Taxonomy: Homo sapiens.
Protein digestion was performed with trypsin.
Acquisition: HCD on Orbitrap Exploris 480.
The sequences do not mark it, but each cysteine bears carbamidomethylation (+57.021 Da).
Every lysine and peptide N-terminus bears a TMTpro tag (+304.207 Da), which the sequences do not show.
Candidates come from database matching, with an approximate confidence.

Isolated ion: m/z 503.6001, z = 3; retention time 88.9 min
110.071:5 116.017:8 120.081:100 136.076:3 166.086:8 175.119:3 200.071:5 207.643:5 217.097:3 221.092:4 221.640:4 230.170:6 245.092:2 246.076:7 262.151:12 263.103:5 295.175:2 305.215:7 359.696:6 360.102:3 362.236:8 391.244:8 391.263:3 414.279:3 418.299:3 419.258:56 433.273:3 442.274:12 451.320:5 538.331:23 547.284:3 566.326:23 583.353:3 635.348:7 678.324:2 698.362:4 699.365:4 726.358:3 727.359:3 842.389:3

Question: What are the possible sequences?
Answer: HFELMIGDSR, probability 0.99

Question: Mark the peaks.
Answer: 110.071 [imm H] | 120.081 [imm F] | 175.119 [y1] | 221.640 [b1++] | 262.151 [y2] | 295.175 [b2++] | 305.215 [tag ion] | 359.696 [b3++] | 414.279 [a1] | 442.274 [b1] | 547.284 [y5] | 678.324 [y6]

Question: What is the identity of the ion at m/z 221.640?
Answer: m/z 221.640 is due to b1++, that is, the first residue (H), charge 2+.

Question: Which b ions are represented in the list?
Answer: b1, b2 and b3.